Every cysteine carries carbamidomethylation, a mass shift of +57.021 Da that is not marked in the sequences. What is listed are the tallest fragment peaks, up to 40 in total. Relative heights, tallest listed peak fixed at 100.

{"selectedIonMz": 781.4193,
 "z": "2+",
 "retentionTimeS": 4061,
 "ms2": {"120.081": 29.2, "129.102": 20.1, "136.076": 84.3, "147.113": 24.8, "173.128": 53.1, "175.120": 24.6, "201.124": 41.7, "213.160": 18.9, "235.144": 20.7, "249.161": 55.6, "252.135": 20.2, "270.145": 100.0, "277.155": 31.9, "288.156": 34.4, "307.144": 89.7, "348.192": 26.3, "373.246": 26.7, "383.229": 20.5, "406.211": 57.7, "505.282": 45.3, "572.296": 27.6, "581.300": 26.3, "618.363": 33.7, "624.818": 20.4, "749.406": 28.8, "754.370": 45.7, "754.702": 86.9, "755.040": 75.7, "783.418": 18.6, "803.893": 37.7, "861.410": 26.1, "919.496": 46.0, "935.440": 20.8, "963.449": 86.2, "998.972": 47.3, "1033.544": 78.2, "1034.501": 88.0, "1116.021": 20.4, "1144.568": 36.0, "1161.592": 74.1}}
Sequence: LSSIQNSDVIVVCK
Assignment confidence: 0.99
Monoisotopic mass: 1560.8181 Da | Precursor mass error: +3.8 ppm | Bonds covered: 10 of 13 | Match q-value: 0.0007 | Observed mass: 1560.824 Da | Order not fixed by the main ion series: L1-S2, S7-V9
Fragment matches:
270.145 b3-H2O
307.144 y2
1033.544 y9
1161.592 y10
406.211 y3
173.128 a2
919.496 y8
505.282 y4
201.124 b2
1144.568 y10-NH3
288.156 b3
618.363 y5
572.296 y10-H2O 2+
581.300 y10 2+
147.113 y1
383.229 b4-H2O
129.102 y1-H2O
213.160 int VI

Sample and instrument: The study covers Caenorhabditis briggsae and Pristionchus pacificus. Proteins were digested with trypsin. Mass spectrometer Q Exactive Plus, fragmentation HCD.